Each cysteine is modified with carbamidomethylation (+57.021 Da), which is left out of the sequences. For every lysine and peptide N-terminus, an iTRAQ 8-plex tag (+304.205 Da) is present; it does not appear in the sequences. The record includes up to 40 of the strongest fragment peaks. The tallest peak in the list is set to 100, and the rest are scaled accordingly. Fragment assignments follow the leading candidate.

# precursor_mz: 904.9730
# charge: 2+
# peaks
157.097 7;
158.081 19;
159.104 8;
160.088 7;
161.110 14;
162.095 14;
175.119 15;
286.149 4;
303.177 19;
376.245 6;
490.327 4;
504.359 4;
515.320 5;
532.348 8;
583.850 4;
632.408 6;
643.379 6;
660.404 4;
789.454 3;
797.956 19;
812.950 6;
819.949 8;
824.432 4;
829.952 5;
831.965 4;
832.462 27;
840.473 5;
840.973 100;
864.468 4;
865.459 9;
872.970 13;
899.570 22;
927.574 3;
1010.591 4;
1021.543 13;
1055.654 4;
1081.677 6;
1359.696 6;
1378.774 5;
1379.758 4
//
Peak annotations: 175.119 [y1], 303.177 [y2], 376.245 [b1], 532.348 [b2], 660.404 [b3], 927.574 [b6], 286.149 [y2-NH3], 515.320 [b2-NH3], 643.379 [b3-NH3], 1359.696 [b10-H2O], 504.359 [a2], 632.408 [a3], 899.570 [a6], 872.970 [parent-CH4SO 2+]
Putative peptide: ARQPGIM[+15.9949]VGM[+15.9949]EQR (0.99)
PTMs: oxidation on M7 and oxidation on M10; Monoisotopic mass: 1807.9340 Da; Precursor mass error: -1.4 ppm; Share of listed intensity explained: 28%; Backbone bonds with an ion: 6 of 12; Measured neutral mass: 1807.931 Da

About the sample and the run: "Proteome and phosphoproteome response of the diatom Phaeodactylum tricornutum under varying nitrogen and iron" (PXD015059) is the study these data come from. The origin of the sample is Phaeodactylum tricornutum. The sample: material: cells. Peptides were produced with trypsin as the protease. Spectra were acquired on LTQ Orbitrap Velos.